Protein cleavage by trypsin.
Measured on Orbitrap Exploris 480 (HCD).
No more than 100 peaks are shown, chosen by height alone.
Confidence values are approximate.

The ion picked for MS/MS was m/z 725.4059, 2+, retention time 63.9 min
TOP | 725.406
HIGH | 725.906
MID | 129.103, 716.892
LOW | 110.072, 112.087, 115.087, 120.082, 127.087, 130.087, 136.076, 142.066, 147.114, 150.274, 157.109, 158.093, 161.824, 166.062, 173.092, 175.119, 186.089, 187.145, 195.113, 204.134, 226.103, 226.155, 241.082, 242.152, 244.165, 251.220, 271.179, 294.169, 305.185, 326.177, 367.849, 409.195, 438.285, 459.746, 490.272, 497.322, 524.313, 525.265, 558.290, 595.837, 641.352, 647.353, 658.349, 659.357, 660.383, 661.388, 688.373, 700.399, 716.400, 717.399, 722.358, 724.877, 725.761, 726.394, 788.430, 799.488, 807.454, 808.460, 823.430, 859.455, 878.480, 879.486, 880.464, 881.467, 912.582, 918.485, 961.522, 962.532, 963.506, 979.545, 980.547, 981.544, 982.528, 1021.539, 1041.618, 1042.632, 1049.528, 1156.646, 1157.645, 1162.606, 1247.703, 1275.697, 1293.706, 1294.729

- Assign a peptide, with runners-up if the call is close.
  1. RHDELAPVMLLR, 0.99

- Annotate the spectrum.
  725.406 precursor++, 725.906 precursor++ isotope, 716.892 precursor-NH3++, 175.119 y1+, 717.399 precursor-NH3++ isotope, 1041.618 y9+, 1293.706 y11+, 409.195 b3+, 157.109 y1-H2O+, 110.072 immonium H, 1156.646 y10+, 918.485 b8+, 1049.528 b9+, 722.358 b6+, 525.265 b9++, 1247.703 a11+, 1275.697 b11+, 647.353 y11++, 158.093 y1-NH3+, 799.488 y7+, 912.582 y8+, 459.746 b8++, 1162.606 b10+, 1157.645 y10+ isotope, 271.179 y2-NH3+, 716.400 precursor-H2O++, 294.169 b2+, 112.087 immonium R-NH3

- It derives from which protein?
  Alpha-fetoprotein-like (LOC110089918, A0A6J0V7Y0, Pogona vitticeps), residues 364 to 375.